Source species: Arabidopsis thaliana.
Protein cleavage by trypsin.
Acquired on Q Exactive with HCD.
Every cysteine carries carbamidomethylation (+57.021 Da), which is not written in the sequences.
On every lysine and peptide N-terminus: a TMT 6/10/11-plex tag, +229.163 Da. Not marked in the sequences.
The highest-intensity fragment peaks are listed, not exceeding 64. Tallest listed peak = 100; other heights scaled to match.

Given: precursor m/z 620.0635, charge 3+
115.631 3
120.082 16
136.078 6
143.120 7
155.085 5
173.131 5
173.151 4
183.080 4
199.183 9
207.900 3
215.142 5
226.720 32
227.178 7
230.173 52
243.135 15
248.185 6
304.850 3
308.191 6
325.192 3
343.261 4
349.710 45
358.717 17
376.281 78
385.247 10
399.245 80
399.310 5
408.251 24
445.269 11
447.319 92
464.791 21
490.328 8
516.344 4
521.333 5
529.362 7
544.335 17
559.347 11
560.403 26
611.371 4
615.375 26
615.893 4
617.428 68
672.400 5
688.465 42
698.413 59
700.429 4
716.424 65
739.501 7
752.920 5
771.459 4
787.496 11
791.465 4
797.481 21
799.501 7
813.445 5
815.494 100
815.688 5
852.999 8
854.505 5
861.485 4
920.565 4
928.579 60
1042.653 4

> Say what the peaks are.
- 376.281: y1
- 447.319: y2
- 560.403: y3
- 617.428: y4
- 688.465: y5
- 445.269: b2
- 544.335: b3
- 615.375: b4
- 716.424: b5
- 815.494: b6
- 928.579: b7
- 799.501: y6-H2O
- 698.413: b5-H2O
- 797.481: b6-H2O
- 516.344: a3
- 787.496: a6
- 199.183: LL-CO internal
- 215.142: LE-CO internal
- 227.178: LL internal
- 243.135: LE internal
- 385.247: ATVL internal
- 230.173: cleaved tag

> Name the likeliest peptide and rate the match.
#1 TNVATVLLEAGLAK - secure, 99%

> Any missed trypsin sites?
Zero.

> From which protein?
Ribonuclease TUDOR 1 (TSN1, Q8VZG7), residues 668 to 681; the same sequence is also encoded elsewhere (other genes: 2).